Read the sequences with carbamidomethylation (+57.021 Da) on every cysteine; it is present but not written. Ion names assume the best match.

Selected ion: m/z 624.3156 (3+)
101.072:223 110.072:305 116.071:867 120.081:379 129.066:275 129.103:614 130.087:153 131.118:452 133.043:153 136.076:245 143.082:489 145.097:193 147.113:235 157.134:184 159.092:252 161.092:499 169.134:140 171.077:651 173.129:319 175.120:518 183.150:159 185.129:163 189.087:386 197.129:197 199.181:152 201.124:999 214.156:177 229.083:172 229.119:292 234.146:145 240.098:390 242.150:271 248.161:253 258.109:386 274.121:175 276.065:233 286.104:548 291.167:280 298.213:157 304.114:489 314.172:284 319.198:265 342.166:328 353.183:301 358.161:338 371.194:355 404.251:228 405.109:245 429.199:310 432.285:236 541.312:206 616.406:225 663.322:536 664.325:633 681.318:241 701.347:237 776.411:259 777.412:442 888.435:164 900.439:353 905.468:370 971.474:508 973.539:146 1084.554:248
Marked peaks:
147.113	y1 +K
234.146	y2 +S
291.167	y3 +G
404.251	y4 +I
541.312	y5 +H
701.347	y6 +C
900.439	y8 +AQ
971.474	y9 +A
1084.554	y10 +L
189.087	b2 +ST
304.114	b3 +D
129.103	y1-H2O
130.087	y1-NH3
342.166	y6-H2O 2+
171.077	b2-H2O
286.104	b3-H2O
161.092	a2
298.213	int. LLA
353.183	int. IEQ-H2O
358.161	int. DIE
371.194	int. IEQ
101.072	imm(Q)
110.072	imm(H)
133.043	imm(C(cam))
Best match: STDIEQLLAAQCHIGSK
ID confidence: almost certain
Alternatives: none in contention
Mass error: -0.3 ppm | Bond coverage: 11 of 16 | Species: Neurospora crassa | Cleavage: one end was not made by the enzyme | Order taken from the database: S1-T2, I4-L7, A10-Q11

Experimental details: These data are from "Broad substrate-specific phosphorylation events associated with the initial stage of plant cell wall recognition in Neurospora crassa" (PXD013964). Biological source: Neurospora crassa. Cleavage enzyme: trypsin. MS instrument: Q Exactive.